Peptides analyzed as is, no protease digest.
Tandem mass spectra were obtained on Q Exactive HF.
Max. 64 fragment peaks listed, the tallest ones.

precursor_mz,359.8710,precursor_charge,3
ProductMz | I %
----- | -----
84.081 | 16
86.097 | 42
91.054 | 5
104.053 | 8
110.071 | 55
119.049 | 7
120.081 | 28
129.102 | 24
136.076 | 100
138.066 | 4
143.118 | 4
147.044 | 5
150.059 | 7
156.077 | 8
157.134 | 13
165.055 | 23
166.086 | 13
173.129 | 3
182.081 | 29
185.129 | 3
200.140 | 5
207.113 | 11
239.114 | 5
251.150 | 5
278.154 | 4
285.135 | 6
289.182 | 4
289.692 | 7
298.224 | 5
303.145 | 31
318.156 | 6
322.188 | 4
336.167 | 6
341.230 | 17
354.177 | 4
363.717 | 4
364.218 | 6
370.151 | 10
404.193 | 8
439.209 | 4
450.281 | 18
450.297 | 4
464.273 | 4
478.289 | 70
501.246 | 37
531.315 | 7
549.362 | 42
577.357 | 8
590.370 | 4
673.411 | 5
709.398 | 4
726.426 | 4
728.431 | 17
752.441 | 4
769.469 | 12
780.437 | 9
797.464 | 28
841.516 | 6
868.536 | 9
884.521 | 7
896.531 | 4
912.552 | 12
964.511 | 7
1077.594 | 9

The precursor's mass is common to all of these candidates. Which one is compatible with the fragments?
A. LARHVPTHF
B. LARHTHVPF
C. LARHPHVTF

Option A.

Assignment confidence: confident, 99%
Fragment annotation: 86.097 = immonium L/I; 110.071 = immonium H; 120.081 = immonium F; 157.134 = a2; 166.086 = y1; 185.129 = b2; 285.135 = y2-H2O; 289.182 = b5^2; 303.145 = y2; 318.156 = int. PTH-H2O; 336.167 = int. PTH; 341.230 = b3; 404.193 = y3; 450.297 = a4; 464.273 = int. ARHV; 478.289 = b4; 501.246 = y4; 549.362 = a5; 577.357 = b5; 964.511 = y8; 1077.594 = parent